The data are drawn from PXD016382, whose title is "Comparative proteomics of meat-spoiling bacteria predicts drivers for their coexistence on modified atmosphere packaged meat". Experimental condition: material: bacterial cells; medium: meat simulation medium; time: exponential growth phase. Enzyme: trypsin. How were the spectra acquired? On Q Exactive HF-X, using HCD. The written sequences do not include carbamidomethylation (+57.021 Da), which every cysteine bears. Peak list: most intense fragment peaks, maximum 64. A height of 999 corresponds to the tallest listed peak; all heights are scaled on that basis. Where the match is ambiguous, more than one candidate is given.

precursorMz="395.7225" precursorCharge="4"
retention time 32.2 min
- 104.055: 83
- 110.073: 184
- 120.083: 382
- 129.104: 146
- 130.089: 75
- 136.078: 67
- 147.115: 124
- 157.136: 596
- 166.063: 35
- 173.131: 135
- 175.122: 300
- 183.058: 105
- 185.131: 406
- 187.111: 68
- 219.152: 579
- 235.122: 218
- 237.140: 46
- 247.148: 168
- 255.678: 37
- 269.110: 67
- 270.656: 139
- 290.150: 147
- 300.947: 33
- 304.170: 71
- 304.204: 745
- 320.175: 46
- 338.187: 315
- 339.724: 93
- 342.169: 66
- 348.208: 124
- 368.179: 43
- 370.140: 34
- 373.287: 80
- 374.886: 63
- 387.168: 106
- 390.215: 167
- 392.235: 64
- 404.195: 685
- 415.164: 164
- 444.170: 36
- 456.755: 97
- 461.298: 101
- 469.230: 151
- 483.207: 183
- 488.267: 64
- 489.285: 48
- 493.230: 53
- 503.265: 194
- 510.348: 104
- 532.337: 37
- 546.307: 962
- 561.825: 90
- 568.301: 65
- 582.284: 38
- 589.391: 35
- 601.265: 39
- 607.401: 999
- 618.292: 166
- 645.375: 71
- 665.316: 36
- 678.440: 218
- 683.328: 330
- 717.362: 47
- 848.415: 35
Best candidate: VQETPLHEELTKR [0.90]
PTMs: none | Chemical formula: C68H114N20O23 | Calculated monoisotopic mass: 1578.8366 Da | Explained intensity: 7% | Backbone bonds with an ion: 3 of 12 | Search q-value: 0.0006 | Source protein: DNA-binding response regulator (liaR, A0A1D2LZD5) | Location: 140-152 | Organism: Brochothrix thermosphacta | Precursor neutral mass: 1578.861 Da | Order taken from the database: V1-T4, P5-L6, H7-K12
Annotated peaks: 110.073 is imm H | 175.122 is y1 | 374.886 is y9+++ | 456.755 is y7++ | 561.825 is y9++